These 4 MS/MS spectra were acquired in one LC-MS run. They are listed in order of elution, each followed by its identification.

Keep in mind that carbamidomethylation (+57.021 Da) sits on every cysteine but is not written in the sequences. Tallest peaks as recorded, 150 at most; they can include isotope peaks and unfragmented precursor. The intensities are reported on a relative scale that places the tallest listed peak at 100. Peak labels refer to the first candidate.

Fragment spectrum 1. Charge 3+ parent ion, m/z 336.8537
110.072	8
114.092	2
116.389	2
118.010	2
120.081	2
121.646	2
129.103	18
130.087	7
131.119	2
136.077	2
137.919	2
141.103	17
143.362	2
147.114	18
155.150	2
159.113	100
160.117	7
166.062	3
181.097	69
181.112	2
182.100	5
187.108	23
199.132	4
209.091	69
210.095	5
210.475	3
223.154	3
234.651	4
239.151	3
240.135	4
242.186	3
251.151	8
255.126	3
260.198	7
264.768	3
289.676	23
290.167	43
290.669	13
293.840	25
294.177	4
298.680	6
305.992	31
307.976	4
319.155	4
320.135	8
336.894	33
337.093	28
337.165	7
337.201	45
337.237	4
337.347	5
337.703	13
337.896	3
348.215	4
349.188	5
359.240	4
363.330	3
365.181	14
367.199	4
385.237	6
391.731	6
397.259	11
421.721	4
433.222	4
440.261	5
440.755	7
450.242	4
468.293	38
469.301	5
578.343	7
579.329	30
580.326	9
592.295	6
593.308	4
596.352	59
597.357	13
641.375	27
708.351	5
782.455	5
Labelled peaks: y1+ +K (147.114), y2+ +I (260.198), y3+ +H (397.259), y3++ (199.132), y4+ +A (468.293), y4++ (234.651), y5+ +Q (596.352), y5++ (298.680), y6++ +V (348.215), y7+ +S (782.455), y7++ (391.731), y8++ +P (440.261), y8+++ (293.840), y1-H2O+ (129.103), y1-NH3+ (130.087), y2-H2O+ (242.186), y5-NH3+ (579.329), y5-NH3++ (290.167), b2-H2O+ (209.091), int. SV-CO (159.113), int. SV (187.108), int. HI-CO (223.154), int. HI (251.151), int. QAH (337.165), imm(H) (110.072), int. SV-CO iso1 (160.117), b2-H2O+ iso1 (210.095), y5-NH3++ iso1 (290.669), y8+++ iso1 (294.177), y5+ iso1 (597.357)
Leading candidate: EPSVQAHIK
Estimated probability: 0.99

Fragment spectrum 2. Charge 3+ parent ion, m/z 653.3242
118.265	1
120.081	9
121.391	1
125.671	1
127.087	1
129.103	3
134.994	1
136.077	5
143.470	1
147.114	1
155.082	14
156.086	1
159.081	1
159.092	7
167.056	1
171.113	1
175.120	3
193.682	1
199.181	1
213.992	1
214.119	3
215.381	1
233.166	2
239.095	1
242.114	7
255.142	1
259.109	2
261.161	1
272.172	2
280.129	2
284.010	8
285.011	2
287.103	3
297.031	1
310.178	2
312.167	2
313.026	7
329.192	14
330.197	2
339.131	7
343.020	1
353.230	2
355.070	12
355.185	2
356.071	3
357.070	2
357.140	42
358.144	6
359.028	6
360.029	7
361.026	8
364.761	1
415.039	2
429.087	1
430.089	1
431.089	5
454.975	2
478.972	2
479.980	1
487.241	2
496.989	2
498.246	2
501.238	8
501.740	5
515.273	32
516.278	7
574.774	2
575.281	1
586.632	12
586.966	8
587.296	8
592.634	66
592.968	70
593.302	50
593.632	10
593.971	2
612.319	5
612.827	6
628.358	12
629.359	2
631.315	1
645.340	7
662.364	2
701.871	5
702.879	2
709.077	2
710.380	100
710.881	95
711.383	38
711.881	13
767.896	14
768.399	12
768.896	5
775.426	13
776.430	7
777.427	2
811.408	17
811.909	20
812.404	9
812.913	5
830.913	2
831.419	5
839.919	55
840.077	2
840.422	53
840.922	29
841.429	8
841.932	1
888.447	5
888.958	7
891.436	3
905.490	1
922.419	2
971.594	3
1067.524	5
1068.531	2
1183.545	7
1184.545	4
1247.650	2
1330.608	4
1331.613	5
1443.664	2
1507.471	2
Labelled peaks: y1+ +R (175.120), y2+ +P (272.172), y3+ +G (329.192), y4+ +W (515.273), y5+ +L (628.358), y6+ +F (775.426), y8+ +YE (1067.524), y9++ +R (612.319), y11++ +PV (710.380), y12++ +D (767.896), y13++ +S (811.408), y14++ +G (839.919), y15++ +P (888.447), y15+++ (592.634), b3+ +(-17.03)-QAP (280.129), b9+ (891.436), b11+ +YE (1183.545), b12+ +F (1330.608), y2-NH3+ (255.142), y3-NH3+ (312.167), y4-NH3+ (498.246), y11-NH3++ (701.871), y14-H2O++ (830.913), y14-NH3++ (831.419), a2+ (155.082), int. FL-CO (233.166), int. PGS (242.114), int. FL (261.161), int. PVR (353.230), int. PGSD (357.140), int. PVRYE (645.340), imm(F) (120.081), imm(Y) (136.077), imm(W) (159.092), a2+ iso1 (156.086), y3+ iso1 (330.197), int. PGSD iso1 (358.144), y4+ iso1 (516.278), y15+++ iso1 (592.968), y15+++ iso2 (593.302), y15+++ iso3 (593.632), y5+ iso1 (629.359), y11++ iso1 (710.881), y11++ iso2 (711.383), y11++ iso3 (711.881), y12++ iso1 (768.399), y12++ iso2 (768.896), y6+ iso1 (776.430), y6+ iso2 (777.427), y13++ iso1 (811.909), y13++ iso2 (812.404), y14++ iso1 (840.422), y14++ iso2 (840.922), y14++ iso3 (841.429), y8+ iso1 (1068.531), b11+ iso1 (1184.545), b12+ iso1 (1331.613)
Leading candidate: (-17.03)-QAPGSDPVRYEFLWGPR
Estimated probability: 0.99

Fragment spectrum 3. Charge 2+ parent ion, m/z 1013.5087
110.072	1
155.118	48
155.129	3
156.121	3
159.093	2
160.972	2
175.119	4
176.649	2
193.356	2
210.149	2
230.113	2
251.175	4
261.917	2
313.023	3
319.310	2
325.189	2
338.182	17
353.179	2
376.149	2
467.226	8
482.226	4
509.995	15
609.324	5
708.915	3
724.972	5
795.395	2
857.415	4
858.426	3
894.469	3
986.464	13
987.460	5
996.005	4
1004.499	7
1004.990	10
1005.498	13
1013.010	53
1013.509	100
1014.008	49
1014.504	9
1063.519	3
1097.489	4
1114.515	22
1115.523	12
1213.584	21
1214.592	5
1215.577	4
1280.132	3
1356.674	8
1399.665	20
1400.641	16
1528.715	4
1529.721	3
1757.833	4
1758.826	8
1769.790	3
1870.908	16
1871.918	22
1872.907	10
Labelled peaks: y1+ +R (175.119), y2+ +Y (338.182), y3+ +E (467.226), y6+ +NYL (857.415), y7+ +E (986.464), y8+ +Q (1114.515), y9+ +V (1213.584), y10+ +W (1399.665), y11+ +E (1528.715), y13+ +TQ (1757.833), y14+ +L (1870.908), y8-NH3+ (1097.489), b2-H2O+ (251.175), b5-H2O+ (609.324), b6-H2O+ (795.395), b7-H2O+ (894.469), parent-H2O++ (1004.499), parent-NH3++ (1004.990), int. TQ (230.113), imm(W) (159.093), y7+ iso1 (987.460), parent-NH3++ iso1 (1005.498), y8+ iso1 (1115.523), y9+ iso1 (1214.592), y11+ iso1 (1529.721), y14+ iso1 (1871.918), y14+ iso2 (1872.907)
Leading candidate: (+42.01)-LLTQEWVQENYLEYR
Estimated probability: 0.90

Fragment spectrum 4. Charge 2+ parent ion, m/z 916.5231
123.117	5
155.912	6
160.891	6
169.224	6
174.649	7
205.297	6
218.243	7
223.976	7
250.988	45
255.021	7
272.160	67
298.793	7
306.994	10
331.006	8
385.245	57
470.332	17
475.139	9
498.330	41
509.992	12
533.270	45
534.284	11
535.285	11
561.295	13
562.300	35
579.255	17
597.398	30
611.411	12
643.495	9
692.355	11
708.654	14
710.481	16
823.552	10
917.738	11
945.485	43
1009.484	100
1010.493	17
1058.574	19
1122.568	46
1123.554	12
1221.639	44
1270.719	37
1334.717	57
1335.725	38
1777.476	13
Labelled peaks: y5+ (579.255), y9+ (1009.484), y10+ +L (1122.568), y11+ +V (1221.639), y12+ +I (1334.717), b3+ +TGL (272.160), b4+ +L (385.245), b5+ +I (498.330), b6+ +I (611.411), b7+ +V (710.481), b8+ +L (823.552), y9-CH4SO+ (945.485), y12-CH4SO+ (1270.719), a5+ (470.332), y9+ iso1 (1010.493), y12+ iso1 (1335.725)
Leading candidate: TGLLIIVLGM(+15.99)ILMEGSR
Estimated probability: 0.85

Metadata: The sample derives from Homo sapiens. Proteins were subjected to digestion with trypsin. How were the ions fragmented? By HCD.